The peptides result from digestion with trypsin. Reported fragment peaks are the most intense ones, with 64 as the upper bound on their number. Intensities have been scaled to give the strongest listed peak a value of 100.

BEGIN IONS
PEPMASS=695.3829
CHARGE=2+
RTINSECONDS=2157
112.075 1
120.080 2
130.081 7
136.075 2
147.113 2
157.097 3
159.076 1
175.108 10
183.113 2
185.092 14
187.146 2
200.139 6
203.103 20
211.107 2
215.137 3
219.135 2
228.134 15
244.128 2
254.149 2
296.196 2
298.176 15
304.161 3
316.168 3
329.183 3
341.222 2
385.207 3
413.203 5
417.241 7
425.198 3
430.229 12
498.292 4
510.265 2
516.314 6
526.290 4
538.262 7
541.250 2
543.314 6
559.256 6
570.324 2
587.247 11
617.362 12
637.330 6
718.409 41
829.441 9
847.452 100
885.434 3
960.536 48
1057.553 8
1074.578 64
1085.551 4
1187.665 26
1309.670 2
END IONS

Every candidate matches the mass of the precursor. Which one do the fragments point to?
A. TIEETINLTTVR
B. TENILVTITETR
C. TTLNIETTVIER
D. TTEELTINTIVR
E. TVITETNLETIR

C
Number of matched b and y ions: 1 for A, 0 for B, 12 for C, 2 for D and 0 for E.

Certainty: 99%
Annotated peaks:
m/z 847.452: y7
m/z 1074.578: y9
m/z 960.536: y8
m/z 718.409: y6
m/z 1187.665: y10
m/z 203.103: b2
m/z 298.176: b3-H2O
m/z 228.134: int(LN)
m/z 185.092: b2-H2O
m/z 430.229: b4
m/z 617.362: y5
m/z 175.108: a2
m/z 829.441: y7-H2O
m/z 1057.553: y9-NH3
m/z 417.241: y3
m/z 543.314: b5
m/z 516.314: y4
m/z 200.139: int(LN-CO)
m/z 413.203: b4-NH3
m/z 526.290: b5-NH3
m/z 304.161: y2
m/z 329.183: int(TLN)